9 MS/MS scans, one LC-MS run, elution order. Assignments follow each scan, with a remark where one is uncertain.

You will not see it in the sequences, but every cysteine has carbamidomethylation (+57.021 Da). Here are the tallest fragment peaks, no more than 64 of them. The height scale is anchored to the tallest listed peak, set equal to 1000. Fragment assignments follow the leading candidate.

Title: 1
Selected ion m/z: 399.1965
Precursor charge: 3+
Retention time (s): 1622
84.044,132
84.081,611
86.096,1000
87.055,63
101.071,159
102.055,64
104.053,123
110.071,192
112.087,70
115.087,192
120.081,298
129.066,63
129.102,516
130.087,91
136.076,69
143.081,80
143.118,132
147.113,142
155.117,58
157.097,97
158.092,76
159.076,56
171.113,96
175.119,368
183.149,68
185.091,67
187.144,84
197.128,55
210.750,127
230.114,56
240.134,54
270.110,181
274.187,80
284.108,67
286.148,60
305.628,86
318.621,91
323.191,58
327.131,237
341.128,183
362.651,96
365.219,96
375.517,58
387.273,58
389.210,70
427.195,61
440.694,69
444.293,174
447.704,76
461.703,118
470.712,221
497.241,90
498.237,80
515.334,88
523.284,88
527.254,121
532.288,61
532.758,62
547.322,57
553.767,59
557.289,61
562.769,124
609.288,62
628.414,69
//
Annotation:
- 86.096: Imm-L/I
- 87.055: Imm-N
- 112.087: Imm-R-NH3
- 115.087: a2
- 143.081: b2
- 158.092: y1-NH3
- 175.119: y1
- 274.187: y2
- 375.517: y11+++
- 387.273: y3
- 427.195: y8++
- 444.293: y4
- 461.703: y9-H2O++
- 470.712: y9++
- 515.334: y5
- 527.254: y10++
- 553.767: y11-H2O++
- 562.769: y11++
Top candidate: AAISGENAGLVR with a calcium ion in place of two protons (+37.947 Da); the site is not settled
ID confidence: probable, 90%
Neutral mass: 1194.568 Da

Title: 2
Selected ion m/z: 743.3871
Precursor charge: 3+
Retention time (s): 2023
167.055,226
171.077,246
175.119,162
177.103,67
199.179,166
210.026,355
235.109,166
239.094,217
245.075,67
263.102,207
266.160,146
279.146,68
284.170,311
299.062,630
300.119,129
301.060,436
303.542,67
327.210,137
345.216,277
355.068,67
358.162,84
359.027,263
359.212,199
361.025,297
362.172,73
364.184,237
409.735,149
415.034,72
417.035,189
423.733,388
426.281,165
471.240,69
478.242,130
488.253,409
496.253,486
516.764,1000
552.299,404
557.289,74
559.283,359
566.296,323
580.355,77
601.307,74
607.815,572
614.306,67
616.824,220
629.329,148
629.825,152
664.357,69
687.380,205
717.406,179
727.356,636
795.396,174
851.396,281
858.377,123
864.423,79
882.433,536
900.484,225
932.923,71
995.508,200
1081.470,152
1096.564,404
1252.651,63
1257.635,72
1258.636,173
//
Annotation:
- 266.160: y2-H2O
- 284.170: y2
- 327.210: b3
- 359.212: b7++
- 423.733: b8++
- 426.281: b4
- 478.242: y4-H2O
- 488.253: b9++
- 496.253: y4
- 516.764: b10++
- 557.289: b11-H2O++
- 566.296: b11++
- 580.355: b6
- 607.815: b12-H2O++
- 616.824: b12++
- 664.357: b13-H2O++
- 717.406: b7
- 795.396: y7
- 864.423: y8-H2O
- 882.433: y8
- 995.508: y9
- 1096.564: y10
- 1252.651: y12
Top candidate: AVRVPGHEEGVTISGLEPDHK as its M+1 isotope
ID confidence: confident, 99%
Neutral mass: 2227.139 Da (M+1 peak)

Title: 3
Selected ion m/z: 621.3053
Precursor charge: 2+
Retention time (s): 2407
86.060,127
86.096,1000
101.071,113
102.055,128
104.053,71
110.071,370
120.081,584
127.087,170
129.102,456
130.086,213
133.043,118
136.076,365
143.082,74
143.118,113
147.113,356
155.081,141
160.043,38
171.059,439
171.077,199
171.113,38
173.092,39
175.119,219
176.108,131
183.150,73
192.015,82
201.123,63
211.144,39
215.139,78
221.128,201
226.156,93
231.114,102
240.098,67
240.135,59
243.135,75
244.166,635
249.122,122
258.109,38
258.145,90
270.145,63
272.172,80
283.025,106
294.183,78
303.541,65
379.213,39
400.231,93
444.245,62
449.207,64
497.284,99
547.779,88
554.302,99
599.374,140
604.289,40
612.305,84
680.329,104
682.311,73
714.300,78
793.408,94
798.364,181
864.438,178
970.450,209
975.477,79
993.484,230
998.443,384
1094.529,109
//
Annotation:
- 86.096: Imm-L/I
- 102.055: Imm-E
- 120.081: Imm-F
- 129.102: y1-H2O
- 130.086: y1-NH3
- 147.113: y1
- 221.128: a2
- 226.156: y2-H2O
- 231.114: b2-H2O
- 244.166: y2
- 249.122: b2
- 444.245: y4
- 449.207: b4
- 547.779: y10++
- 612.305: prec-H2O++
- 680.329: y6
- 793.408: y7
- 798.364: b7
- 864.438: y8
- 970.450: a9
- 975.477: y9-H2O
- 993.484: y9
- 998.443: b9
- 1094.529: y10
Top candidate: FTEAIVDAEPK + a sodium ion in place of a proton (+21.982 Da) (site open)
ID confidence: probable, 90%
Neutral mass: 1240.596 Da

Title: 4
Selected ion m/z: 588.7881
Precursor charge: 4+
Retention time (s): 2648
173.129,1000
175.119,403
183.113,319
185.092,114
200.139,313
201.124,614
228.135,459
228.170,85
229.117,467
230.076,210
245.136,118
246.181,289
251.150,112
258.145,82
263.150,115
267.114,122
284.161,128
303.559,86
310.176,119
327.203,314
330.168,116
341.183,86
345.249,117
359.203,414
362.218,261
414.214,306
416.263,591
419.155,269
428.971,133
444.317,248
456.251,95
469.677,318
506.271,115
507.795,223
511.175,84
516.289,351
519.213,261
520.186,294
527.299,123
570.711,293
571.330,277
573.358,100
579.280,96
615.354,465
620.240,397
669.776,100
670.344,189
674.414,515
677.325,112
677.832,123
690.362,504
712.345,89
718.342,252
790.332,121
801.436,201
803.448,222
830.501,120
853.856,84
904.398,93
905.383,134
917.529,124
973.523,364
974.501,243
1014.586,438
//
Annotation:
- 173.129: y3++
- 183.113: b2-H2O
- 201.124: b2
- 228.170: y2-H2O
- 246.181: y2
- 258.145: int VAS
- 284.161: b3-H2O
- 330.168: int VTE
- 341.183: int VPSG
- 345.249: y3
- 444.317: y4
- 507.795: y10++
- 519.213: b10++
- 573.358: y5
- 620.240: b12++
- 669.776: b13++
- 674.414: y6
- 790.332: b16++
- 830.501: y8
- 917.529: y9
- 1014.586: y10
Top candidate: VTTVASHTSDSDVPSGVTEVVVK plus a potassium ion in place of a proton (+37.956 Da), site not determined
ID confidence: probable, 90%
Neutral mass: 2351.123 Da

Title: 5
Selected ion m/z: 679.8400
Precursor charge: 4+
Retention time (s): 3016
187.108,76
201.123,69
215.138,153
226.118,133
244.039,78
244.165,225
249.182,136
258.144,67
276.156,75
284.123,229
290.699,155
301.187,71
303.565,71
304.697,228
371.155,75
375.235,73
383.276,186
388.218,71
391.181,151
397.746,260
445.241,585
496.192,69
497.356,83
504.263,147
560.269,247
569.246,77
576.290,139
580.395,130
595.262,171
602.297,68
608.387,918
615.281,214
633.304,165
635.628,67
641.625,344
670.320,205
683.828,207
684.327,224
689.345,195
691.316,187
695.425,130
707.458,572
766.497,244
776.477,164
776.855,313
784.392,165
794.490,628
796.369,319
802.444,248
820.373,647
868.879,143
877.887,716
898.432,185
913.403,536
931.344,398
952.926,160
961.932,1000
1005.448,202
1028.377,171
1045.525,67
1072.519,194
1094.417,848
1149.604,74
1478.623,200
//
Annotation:
- 187.108: int VS
- 226.118: int PQ
- 244.165: y2
- 284.123: int PAD
- 301.187: y3
- 304.697: b5++
- 371.155: int SPAD
- 383.276: b3
- 388.218: y4
- 397.746: b7++
- 445.241: y5
- 560.269: y6
- 580.395: a5
- 602.297: y11++
- 608.387: b5
- 641.625: y18+++
- 683.828: y12++
- 684.327: y12++ 13C
- 707.458: b6
- 766.497: a7
- 776.477: b7-H2O
- 776.855: y14++
- 794.490: b7
- 820.373: y15++
- 868.879: y16-H2O++
- 877.887: y16++
- 913.403: y17++
- 952.926: y18-H2O++
- 961.932: y18++
- 1005.448: y19++
Top candidate: LRLPQVSPADSGEYVCRVEN[+0.9840]GSGPK
ID confidence: confident, 99%
Neutral mass: 2715.331 Da

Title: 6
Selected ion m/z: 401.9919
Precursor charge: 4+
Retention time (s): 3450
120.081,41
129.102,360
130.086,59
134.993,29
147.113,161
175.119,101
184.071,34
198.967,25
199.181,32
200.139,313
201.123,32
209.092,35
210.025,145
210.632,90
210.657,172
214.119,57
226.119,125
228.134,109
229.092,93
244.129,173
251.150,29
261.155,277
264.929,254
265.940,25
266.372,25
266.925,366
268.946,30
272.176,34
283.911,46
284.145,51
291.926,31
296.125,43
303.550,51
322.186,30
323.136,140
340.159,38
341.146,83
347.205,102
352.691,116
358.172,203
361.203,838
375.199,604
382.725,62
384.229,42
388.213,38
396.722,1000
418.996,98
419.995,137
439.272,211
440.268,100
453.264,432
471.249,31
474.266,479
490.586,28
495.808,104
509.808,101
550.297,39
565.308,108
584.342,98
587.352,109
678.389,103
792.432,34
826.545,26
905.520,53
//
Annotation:
- 129.102: y1-H2O
- 130.086: y1-NH3
- 147.113: y1
- 200.139: a2
- 214.119: int VN
- 228.134: b2
- 229.092: int NN
- 244.129: y2-NH3
- 251.150: int LH
- 261.155: y2
- 322.186: int LHA
- 352.691: b6-NH3++
- 358.172: y3-NH3
- 361.203: b6++
- 375.199: y3
- 388.213: b7-NH3++
- 396.722: b7++
- 453.264: b8++
- 474.266: y4
- 509.808: b9++
- 584.342: b5
- 587.352: y5
- 792.432: b7
- 905.520: b8
Top candidate: NLKN[+0.9840]LHALILVNNK
ID confidence: likely, 80%
Close rivals: N[+0.9840]LKNLHALILVNNK (unlikely, 20%)
The fragments leave the site open.
Neutral mass: 1603.938 Da

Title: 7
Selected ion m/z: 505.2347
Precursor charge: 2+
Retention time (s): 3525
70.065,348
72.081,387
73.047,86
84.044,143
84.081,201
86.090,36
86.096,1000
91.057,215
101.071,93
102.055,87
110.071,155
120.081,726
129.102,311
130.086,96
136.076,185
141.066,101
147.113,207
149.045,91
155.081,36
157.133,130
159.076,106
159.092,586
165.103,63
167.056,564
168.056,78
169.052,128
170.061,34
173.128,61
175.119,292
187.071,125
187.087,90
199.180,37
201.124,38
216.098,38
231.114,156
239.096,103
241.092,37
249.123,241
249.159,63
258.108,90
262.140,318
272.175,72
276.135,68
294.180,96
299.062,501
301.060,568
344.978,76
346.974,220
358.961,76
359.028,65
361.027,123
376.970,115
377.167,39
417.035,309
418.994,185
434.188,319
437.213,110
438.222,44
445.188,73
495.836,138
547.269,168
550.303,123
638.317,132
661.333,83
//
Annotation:
- 84.044: Imm-E-H2O
- 84.081: Imm-K-NH3
- 86.096: Imm-L/I
- 102.055: a1
- 120.081: Imm-F
- 129.102: y1-H2O
- 130.086: y1-NH3
- 147.113: y1
- 159.092: Imm-W
- 249.123: a2
- 262.140: y2
- 377.167: y3
- 434.188: y4
- 445.188: b3-H2O
- 547.269: y5
Top candidate: EFWLGN[+0.9840]DK
ID confidence: probable, 85%
Neutral mass: 1008.455 Da

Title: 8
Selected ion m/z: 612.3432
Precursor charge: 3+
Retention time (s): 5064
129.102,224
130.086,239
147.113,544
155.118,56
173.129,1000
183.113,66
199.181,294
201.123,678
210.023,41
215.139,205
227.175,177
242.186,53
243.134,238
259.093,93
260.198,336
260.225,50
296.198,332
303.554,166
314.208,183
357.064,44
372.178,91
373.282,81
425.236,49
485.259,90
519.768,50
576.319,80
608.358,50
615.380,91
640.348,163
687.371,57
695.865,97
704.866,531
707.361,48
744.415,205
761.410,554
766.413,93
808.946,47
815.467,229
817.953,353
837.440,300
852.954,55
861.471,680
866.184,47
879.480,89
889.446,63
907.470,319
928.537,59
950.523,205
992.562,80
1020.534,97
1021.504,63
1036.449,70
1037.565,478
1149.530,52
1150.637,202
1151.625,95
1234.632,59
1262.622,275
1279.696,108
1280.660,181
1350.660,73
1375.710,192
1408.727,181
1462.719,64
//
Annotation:
- 129.102: y1-H2O
- 130.086: y1-NH3
- 147.113: y1
- 173.129: a2
- 183.113: b2-H2O
- 199.181: int LL-CO
- 201.123: b2
- 215.139: int LE-CO
- 227.175: int LL
- 242.186: y2-H2O
- 243.134: int LE
- 259.093: int EE
- 260.198: y2
- 296.198: b3-H2O
- 314.208: b3
- 372.178: int LEE
- 373.282: y3
- 485.259: int LLEE
- 615.380: y5
- 640.348: y11++
- 695.865: y12-H2O++
- 704.866: y12++
- 761.410: y13++
- 766.413: y6
- 808.946: y14-H2O++
- 817.953: y14++
- 837.440: y7
- 852.954: y15-NH3++
- 861.471: y15++
- 950.523: y8
- 1020.534: y9-NH3
- 1037.565: y9
- 1150.637: y10
- 1279.696: y11
- 1408.727: y12
- 1462.719: b13
Top candidate: LSLLEELSLAENQLLK plus a sodium ion in place of a proton (+21.982 Da), site not determined
ID confidence: probable, 90%
Neutral mass: 1834.008 Da

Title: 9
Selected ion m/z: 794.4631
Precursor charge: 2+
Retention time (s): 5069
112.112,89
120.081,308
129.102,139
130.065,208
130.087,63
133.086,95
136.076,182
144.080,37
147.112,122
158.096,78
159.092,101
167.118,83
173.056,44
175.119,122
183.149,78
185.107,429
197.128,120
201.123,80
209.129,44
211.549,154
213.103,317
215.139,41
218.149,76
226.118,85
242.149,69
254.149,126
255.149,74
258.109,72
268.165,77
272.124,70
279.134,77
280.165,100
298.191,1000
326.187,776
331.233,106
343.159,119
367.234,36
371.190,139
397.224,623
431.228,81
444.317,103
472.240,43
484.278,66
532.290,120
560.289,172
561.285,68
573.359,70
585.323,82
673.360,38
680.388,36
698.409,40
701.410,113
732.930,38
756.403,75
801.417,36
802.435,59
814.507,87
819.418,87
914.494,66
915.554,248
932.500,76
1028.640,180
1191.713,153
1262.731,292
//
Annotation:
- 112.112: a1
- 129.102: y1-H2O
- 130.087: y1-NH3
- 136.076: Imm-Y
- 147.112: y1
- 159.092: Imm-W
- 197.128: int LT-H2O
- 201.123: y2-NH3
- 215.139: int LT
- 218.149: y2
- 242.149: int IQ
- 258.109: int QE
- 298.191: a2
- 326.187: b2
- 331.233: y3
- 371.190: int IQE
- 397.224: b3
- 444.317: y4
- 472.240: int TIQE
- 484.278: int IQEL
- 532.290: a4
- 560.289: b4
- 573.359: y5
- 673.360: b5
- 701.410: y6
- 756.403: b6-H2O
- 814.507: y7
- 915.554: y8
- 1028.640: y9
- 1191.713: y10
- 1262.731: y11
Top candidate: [+26.0157]-LWAYLTIQELLAK
ID confidence: probable, 85%
Neutral mass: 1586.912 Da

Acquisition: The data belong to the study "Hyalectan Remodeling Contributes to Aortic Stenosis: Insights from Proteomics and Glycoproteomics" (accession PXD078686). Sample from Homo sapiens. The sample: material: aortic valve leaflet; extract: 4 M guanidine hydrochloride extract (core matrisome), deglycosylated. Digestion of the proteins employed trypsin. Instrument = Q Exactive HF; fragmentation = HCD.